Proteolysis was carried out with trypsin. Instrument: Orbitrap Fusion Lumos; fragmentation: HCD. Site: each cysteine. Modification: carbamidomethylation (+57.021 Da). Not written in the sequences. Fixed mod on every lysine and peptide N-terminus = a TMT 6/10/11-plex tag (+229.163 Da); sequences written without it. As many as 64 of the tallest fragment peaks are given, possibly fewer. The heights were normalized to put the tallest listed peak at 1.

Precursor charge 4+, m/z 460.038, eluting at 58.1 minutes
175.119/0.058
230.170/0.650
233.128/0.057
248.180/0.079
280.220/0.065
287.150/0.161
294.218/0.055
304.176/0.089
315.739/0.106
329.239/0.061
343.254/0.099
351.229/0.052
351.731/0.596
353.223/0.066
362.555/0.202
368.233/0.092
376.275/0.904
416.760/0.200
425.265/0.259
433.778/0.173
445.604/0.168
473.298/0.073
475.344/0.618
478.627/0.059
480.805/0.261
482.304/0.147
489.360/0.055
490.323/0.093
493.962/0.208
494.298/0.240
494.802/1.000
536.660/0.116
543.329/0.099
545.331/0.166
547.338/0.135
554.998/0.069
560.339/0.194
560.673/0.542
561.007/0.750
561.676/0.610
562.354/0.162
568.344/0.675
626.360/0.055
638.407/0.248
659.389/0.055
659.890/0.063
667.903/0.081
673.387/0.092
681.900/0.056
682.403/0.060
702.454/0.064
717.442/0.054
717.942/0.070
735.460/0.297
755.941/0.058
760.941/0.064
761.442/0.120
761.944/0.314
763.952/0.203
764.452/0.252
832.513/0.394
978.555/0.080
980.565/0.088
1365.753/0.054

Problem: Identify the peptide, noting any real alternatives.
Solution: KDFRPPYVK, 99%

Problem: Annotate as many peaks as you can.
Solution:
y(1): 376.275
y(2): 475.344
y(3): 638.407
y(4): 735.460
y(4)^2+: 368.233
y(5): 832.513
y(5)^2+: 416.760
y(7)^2+: 568.344
b(1)^2+: 294.218
b(2): 702.454
b(2)^2+: 351.731
b(3)^2+: 425.265
b(7)^2+: 681.900
b(5)-NH3^2+: 543.329
b(7)-NH3^2+: 673.387
int FR: 304.176
whole tag: 230.170
b(7)^2+ M+1: 682.403

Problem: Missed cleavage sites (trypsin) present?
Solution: n = 1; after K1.

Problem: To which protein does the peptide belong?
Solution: Pyrethroid hydrolase Ces2e (Ces2e, Q8BK48), residues 446 to 454.